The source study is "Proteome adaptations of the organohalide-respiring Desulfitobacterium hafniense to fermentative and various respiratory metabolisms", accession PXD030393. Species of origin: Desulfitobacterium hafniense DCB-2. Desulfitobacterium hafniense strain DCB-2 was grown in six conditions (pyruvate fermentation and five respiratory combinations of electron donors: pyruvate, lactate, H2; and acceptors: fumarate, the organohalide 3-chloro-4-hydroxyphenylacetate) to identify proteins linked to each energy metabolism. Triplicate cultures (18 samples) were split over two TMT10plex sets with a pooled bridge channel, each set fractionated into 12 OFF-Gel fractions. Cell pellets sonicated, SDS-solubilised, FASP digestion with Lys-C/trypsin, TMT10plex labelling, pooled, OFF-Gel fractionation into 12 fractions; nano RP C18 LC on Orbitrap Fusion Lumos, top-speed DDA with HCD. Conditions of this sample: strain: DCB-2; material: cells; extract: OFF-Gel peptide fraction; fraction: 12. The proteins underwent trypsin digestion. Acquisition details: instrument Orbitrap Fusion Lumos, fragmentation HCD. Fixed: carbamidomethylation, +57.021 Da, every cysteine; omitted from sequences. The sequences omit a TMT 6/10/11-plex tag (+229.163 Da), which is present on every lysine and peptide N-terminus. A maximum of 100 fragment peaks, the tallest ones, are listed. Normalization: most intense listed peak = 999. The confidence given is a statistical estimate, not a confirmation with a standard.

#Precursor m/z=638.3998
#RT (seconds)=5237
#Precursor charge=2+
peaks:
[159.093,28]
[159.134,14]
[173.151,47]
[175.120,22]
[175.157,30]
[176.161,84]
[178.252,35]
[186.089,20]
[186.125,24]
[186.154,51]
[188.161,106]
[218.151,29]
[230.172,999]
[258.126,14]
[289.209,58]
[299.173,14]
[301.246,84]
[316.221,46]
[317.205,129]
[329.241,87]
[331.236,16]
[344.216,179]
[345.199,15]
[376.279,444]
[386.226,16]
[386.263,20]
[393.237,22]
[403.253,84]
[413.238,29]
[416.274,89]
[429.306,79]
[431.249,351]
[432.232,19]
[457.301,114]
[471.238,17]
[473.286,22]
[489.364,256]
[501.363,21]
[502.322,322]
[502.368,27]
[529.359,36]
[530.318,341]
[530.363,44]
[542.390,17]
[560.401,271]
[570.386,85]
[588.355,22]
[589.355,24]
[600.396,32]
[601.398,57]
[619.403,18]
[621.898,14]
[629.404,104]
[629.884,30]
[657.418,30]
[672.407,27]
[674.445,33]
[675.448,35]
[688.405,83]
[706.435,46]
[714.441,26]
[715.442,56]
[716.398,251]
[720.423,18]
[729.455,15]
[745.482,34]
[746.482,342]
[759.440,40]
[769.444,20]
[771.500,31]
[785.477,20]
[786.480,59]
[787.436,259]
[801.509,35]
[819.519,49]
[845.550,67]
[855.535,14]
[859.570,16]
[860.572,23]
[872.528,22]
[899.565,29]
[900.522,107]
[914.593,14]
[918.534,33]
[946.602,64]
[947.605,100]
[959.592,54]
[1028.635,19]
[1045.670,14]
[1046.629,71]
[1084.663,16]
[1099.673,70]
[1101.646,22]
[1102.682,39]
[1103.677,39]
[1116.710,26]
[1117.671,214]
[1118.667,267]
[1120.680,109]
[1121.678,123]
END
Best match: SNVWALK (confidence 0.99)
Modified residues: only the fixed ones
Formula: C54[13C]8H100N12[15N]2O14
Calculated monoisotopic mass: 1274.7753 Da
Precursor error: +7.7 ppm
Cleavages seen: 6 of 6
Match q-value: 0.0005
From protein: Aspartate carbamoyltransferase catalytic subunit (pyrB, B8FT13)
Organism: Desulfitobacterium hafniense
Neutral mass: 1274.785 Da
Order taken from the database: none
Marked peaks:
immonium W 159.09
intact tag 230.17
int WA 258.13
a(1) 289.21
b(1) 317.21
y(1) 376.28
a(2) 403.25
b(2)-18 413.24
b(2) 431.25
int NVWA 471.24
y(2) 489.36
a(3) 502.32
b(3) 530.32
y(3)-18 542.39
y(3) 560.40
precursor-17(2+) 629.88
a(4) 688.41
b(4) 716.40
y(4)-17 729.46
y(4) 746.48
a(5) 759.44
b(5) 787.44
y(5) 845.55
a(6) 872.53
b(6) 900.52
y(6) 959.59